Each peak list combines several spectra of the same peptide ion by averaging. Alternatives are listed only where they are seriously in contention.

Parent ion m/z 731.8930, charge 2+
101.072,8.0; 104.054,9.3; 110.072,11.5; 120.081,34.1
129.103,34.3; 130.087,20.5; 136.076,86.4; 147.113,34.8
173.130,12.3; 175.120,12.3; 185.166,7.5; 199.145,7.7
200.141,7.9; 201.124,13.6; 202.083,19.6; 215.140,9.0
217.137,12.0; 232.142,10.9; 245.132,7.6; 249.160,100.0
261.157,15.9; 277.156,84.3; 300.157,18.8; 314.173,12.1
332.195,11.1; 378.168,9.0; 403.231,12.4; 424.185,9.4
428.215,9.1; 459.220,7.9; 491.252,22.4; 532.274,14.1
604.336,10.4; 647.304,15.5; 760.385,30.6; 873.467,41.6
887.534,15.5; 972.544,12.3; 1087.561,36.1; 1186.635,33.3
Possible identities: {"YLVDVILDEAANK": "almost certain"}
Molecular formula: C66H107N15O22
Share of listed intensity explained: 70%
From protein: 6-phosphogluconate dehydrogenase, decarboxylating (gnd, P00350)
Species: Escherichia coli
Matched peaks:
y_1-H2O+: 129.10
y_1-NH3+: 130.09
immonium Y: 136.08
y_1+: 147.11
a_2+: 249.16
y_2+: 261.16
b_2+: 277.16
int VDV: 314.17
y_3+: 332.20
y_4+: 403.23
b_4+: 491.25
y_5+: 532.27
y_6+: 647.30
y_7+: 760.39
y_8+: 873.47
y_9+: 972.54
y_10+: 1087.56
y_11+: 1186.64

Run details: The sample under study is from Escherichia coli. The spectra were recorded with HCD fragmentation.